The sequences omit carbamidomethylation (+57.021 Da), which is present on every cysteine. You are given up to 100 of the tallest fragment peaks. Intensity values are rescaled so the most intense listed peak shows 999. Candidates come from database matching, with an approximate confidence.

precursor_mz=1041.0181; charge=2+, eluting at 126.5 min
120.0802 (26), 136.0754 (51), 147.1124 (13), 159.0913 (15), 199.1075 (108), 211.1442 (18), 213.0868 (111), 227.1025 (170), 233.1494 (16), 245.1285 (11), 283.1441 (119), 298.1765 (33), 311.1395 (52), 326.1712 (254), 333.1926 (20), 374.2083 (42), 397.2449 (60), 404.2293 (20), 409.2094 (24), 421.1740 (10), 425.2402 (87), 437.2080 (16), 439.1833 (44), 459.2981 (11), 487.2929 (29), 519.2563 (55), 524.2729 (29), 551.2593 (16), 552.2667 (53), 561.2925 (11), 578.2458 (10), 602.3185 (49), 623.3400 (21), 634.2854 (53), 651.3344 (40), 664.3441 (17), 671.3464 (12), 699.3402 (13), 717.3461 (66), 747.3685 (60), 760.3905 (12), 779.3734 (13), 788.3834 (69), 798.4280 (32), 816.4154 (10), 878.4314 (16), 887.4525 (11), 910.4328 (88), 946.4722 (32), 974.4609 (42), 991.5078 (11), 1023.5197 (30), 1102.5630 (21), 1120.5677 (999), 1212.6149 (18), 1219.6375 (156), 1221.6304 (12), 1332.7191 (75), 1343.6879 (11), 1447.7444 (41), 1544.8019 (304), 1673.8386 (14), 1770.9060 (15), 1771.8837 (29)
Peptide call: YFPEPDIVPLYIDDAWK (almost certain)
Mods: none
Elemental formula: C102H141N19O28
Theoretical neutral mass: 2080.0193 Da
Precursor mass error: +1.1 ppm
Intensity explained: 84%
Bond coverage: 15 of 16
Protein: Aspartyl/glutamyl-tRNA(Asn/Gln) amidotransferase subunit B (gatB, Q9RF06)
Taxon: Staphylococcus aureus
Residues the ladder does not order: Y1-F2
Matched peaks: 1120.5677 (y9), 1544.8019 (y13), 326.1712 (internal-PDI), 227.1025 (internal-PE), 1219.6375 (y10), 283.1441 (a2), 213.0868 (internal-PD), 199.1075 (internal-PE-CO), 910.4328 (y7), 425.2402 (internal-PDIV), 1332.7191 (y11), 717.3461 (internal-PLYIDD), 747.3685 (y6), 519.2563 (y4), 634.2854 (b5), 552.2667 (internal-PEPDI), 311.1395 (b2), 136.0754 (Imm-Y), 602.3185 (internal-PLYID), 439.1833 (internal-PEPD), 374.2083 (internal-PLY), 1447.7444 (b12), 651.3344 (internal-PEPDIV), 1023.5197 (y8), 487.2929 (internal-PLYI), 120.0802 (Imm-F), 1102.5630 (y9-H2O), 333.1926 (y2), 404.2293 (y3), 211.1442 (internal-PL), 1770.9060 (y15), 159.0913 (Imm-W), 1673.8386 (y14), 147.1124 (y1), 245.1285 (internal-FP)

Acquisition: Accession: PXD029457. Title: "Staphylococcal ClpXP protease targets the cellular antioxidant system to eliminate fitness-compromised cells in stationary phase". The analysed material came from Staphylococcus aureus. 100 µg protein reduced (DTT), alkylated (iodoacetamide), trypsin digested, C18 cleaned; 500 ng on 50 cm PepMap C18 nanoLC, 155 min gradient; Orbitrap Fusion Lumos DDA, HCD, MS1 120k, MS2 30k. enzyme=trypsin. The measurements were made on Orbitrap Fusion Lumos.